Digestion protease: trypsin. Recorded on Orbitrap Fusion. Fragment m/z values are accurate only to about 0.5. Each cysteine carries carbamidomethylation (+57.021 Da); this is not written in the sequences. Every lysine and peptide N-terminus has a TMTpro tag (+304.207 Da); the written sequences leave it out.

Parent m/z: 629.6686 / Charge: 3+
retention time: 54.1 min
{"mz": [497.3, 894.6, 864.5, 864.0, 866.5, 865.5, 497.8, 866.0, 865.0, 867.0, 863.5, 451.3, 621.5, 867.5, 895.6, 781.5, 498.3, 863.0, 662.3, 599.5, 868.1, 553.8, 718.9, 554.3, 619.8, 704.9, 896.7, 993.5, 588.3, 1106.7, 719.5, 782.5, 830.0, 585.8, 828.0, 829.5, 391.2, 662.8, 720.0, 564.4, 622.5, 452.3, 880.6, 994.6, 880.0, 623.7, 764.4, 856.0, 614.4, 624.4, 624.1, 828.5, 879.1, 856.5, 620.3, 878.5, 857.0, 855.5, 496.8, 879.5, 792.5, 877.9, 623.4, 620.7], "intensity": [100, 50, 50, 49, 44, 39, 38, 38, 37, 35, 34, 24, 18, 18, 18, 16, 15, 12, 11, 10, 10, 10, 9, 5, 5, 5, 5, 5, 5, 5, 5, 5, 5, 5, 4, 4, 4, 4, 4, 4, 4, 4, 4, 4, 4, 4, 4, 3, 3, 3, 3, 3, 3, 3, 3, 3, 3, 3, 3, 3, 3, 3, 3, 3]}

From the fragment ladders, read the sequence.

Precursor m/z 629.6686 at 3+ works out to 1885.984 Da neutral mass.

With water plus a proton (19.018) as the starting point, the y ladder from the C-terminus reads:
y1 451.3: +432.3 = K(+304.21)
y2 564.4: +113.1 = L/I
y3 621.5: +57.1 = G
y4 781.5: +160.0 = C(+57.02)
y5 894.6: +113.1 = L/I
Subtract the last y ion from the whole peptide (MH+): 992.4 = a gap that this step does not resolve

b ladder (N-terminus first), start = proton (1.007):
b 878.5: +877.5 = a gap that this step does not resolve
b 993.5: +115.0 = D

The steps fix [877.5 Da]DLCGLK, where a mass stands for residues that they leave open. Mass does not tell L from I, so L stands for either.

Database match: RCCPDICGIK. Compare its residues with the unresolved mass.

[+304.2071]-RC[+57.0215]C[+57.0215]P accounts for the 877.5 gap (calc. 877.422).
The peptide's calculated mass is 1885.982 Da.

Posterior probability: 99%
Matched peaks: 451.3 y1+; 452.3 y1+ M+1; 497.3 b5++; 553.8 y7++ or b6++; 564.4 y2+; 621.5 y3+; 622.5 y3+ M+1; 662.3 b8++; 718.9 b9++; 781.5 y4+; 782.5 y4+ M+1; 878.5 b4+; 894.6 y5+; 895.6 y5+ M+1; 993.5 b5+; 994.6 b5+ M+1